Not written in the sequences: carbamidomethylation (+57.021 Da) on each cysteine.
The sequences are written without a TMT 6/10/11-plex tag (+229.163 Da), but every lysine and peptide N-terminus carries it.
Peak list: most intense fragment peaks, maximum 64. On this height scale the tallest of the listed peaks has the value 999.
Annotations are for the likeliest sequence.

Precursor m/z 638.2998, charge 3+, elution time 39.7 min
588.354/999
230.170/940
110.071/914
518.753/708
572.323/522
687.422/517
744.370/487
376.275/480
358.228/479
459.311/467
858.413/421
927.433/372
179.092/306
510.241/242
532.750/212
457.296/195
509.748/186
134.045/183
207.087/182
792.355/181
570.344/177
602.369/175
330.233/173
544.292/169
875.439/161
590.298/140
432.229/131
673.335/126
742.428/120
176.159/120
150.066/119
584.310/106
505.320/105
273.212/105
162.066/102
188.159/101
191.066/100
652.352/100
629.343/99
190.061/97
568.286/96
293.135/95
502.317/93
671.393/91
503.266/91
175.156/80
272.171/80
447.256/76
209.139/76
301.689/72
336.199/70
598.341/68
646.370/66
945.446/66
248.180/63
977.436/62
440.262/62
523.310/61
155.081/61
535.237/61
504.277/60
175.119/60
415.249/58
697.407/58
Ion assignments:
110.071 → imm(H)
230.170 → cleaved tag
330.233 → a1
358.228 → b1
376.275 → y1
457.296 → b2
459.311 → y2-CH4SO
523.310 → y2
532.750 → b8-H3PO4^2
572.323 → b3
588.354 → y3-CH4SO
629.343 → b4
652.352 → y3
687.422 → y4-CH4SO
744.370 → b5
858.413 → b6
927.433 → b7-H3PO4
Candidates, best first:
1. QVDGDNS[+79.9663]HVEM[+15.9949]K 0.99
PTMs: phosphorylation on S7 and oxidation on M11
Molecular formula: C70[13C]8H128N19[15N]2O30PS
Precursor mass error: -1.4 ppm
Bond coverage: 9 of 11
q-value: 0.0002
Organism: Homo sapiens

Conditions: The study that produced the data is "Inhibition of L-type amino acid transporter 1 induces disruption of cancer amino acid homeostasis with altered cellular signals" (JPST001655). Sample: Homo sapiens. Sample details: material: biliary tract cancer cells; strain: KKU-100; time: 30 min; extract: Fe(III)-IMAC phosphopeptide enrichment. The protease used was trypsin. The mass spectrometer used for acquisition was Q Exactive.